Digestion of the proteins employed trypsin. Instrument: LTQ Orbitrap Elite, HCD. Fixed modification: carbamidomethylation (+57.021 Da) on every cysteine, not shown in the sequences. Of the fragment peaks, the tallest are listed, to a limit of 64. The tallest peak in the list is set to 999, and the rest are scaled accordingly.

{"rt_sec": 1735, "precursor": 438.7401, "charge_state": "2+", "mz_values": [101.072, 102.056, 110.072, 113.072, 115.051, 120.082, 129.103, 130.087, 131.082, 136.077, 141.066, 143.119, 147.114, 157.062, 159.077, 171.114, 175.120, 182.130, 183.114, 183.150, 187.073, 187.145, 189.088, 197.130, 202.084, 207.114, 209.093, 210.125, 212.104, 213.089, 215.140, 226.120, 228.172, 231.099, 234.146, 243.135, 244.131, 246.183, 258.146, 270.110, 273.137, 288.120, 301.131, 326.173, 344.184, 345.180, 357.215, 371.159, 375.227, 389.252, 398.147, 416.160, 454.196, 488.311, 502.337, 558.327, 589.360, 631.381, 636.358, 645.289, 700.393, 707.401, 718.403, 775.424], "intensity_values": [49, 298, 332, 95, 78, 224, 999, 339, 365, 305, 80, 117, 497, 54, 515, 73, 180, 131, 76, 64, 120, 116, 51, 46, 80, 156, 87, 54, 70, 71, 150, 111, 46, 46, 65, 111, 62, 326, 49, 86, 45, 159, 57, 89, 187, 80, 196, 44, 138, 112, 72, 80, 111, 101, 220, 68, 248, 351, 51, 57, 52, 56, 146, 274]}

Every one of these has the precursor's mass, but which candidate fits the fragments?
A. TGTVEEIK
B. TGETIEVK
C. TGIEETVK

Option B.

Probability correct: 99%
Explained peaks:
102.056 → Imm-E
129.103 → y1-H2O
130.087 → y1-NH3
131.082 → a2
141.066 → b2-H2O
147.114 → y1
159.077 → b2
228.172 → y2-H2O
246.183 → y2
270.110 → b3-H2O
288.120 → b3
326.173 → int(ETI-H2O)
344.184 → int(ETI)
357.215 → y3-H2O
371.159 → b4-H2O
375.227 → y3
488.311 → y4
589.360 → y5
700.393 → y6-H2O
718.403 → y6
775.424 → y7